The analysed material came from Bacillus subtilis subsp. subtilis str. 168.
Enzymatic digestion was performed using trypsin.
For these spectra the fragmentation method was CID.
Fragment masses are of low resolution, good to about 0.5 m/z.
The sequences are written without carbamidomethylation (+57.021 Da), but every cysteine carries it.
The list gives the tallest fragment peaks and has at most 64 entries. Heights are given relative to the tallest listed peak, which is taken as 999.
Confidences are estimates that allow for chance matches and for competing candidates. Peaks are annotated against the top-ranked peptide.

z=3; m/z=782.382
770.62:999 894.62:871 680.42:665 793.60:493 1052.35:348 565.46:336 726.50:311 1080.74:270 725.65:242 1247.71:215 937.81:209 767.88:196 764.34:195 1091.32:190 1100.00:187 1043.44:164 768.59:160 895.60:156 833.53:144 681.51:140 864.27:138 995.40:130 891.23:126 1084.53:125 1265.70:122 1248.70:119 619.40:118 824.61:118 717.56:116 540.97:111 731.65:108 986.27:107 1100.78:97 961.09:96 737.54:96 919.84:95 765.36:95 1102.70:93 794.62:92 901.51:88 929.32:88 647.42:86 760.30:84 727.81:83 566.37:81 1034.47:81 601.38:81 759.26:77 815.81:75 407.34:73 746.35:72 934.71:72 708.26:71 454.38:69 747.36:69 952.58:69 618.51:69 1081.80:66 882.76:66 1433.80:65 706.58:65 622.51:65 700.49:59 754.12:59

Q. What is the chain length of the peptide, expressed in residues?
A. Residues: 19.

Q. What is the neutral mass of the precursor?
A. In daltons, 2344.124, from (m/z − 1.00728) × 3.

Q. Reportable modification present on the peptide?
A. Modifications to report: none.

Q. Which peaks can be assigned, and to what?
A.
y8	894.62
y6	680.42
y7	793.60
y17++	1052.35
y5	565.46
b11++	726.50
y9	1080.74
b10-H2O	1247.71
y15++	937.81
b18-H2O++	1091.32
y8 isotope	895.60
b13++	833.53
y6 isotope	681.51
y14++	864.27
y16++	995.40
b14++	891.23
b10	1265.70
b10-H2O isotope	1248.70
b5	619.40
b13-H2O++	824.61
b11-H2O++	717.56
y9++	540.97
y16-H2O++	986.27
b16-H2O++	961.09
b15++	919.84
b9	1102.70
y7 isotope	794.62
y5 isotope	566.37
b5-H2O	601.38
y3	407.34
b4-H2O	454.38
y9 isotope	1081.80
b11-H2O	1433.80
y10++	622.51

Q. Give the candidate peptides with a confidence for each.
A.
- EINDFKPEEYWTIDGTFLK 0.99

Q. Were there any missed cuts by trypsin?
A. There are none.

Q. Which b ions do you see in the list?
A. b5, b9, b10, b11, b13, b14 and b15.

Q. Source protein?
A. DNA topoisomerase 1 (topA, P39814), residues 181 to 199.

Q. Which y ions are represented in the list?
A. y3, y5, y6, y7, y8, y9, y10, y14, y15, y16 and y17.